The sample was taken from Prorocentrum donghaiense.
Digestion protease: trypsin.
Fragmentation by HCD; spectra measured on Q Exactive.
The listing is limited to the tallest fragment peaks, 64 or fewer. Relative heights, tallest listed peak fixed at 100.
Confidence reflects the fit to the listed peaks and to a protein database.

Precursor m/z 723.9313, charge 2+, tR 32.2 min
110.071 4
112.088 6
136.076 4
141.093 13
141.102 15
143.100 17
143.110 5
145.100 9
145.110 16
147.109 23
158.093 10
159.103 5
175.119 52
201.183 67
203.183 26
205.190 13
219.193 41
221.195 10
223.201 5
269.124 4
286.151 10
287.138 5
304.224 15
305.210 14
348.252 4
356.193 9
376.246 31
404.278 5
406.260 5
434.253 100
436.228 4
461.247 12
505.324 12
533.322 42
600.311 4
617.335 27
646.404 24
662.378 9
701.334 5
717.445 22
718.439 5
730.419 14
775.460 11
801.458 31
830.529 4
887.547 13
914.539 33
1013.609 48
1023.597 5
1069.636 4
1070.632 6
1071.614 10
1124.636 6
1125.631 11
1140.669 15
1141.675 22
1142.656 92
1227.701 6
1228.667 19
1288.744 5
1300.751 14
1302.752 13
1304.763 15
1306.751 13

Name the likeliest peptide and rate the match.
(itraq8)-EVIAIGVGTQR [secure, 99%]

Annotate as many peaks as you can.
y_1 = 175.12 | y_4 = 461.25 | y_6 = 617.34 | y_7 = 730.42 | y_8 = 801.46 | y_9 = 914.54 | y_10 = 1013.61 | b_1 = 434.25 | b_2 = 533.32 | b_3 = 646.40 | b_4 = 717.45 | b_5 = 830.53 | b_6 = 887.55 | y_1-NH3 = 158.09 | y_2-NH3 = 286.15 | y_6-NH3 = 600.31 | a_1 = 406.26 | a_2 = 505.32 | immonium R-NH3 = 112.09 | tag ion = 305.21

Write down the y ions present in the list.
y1, y4, y6, y7, y8, y9 and y10.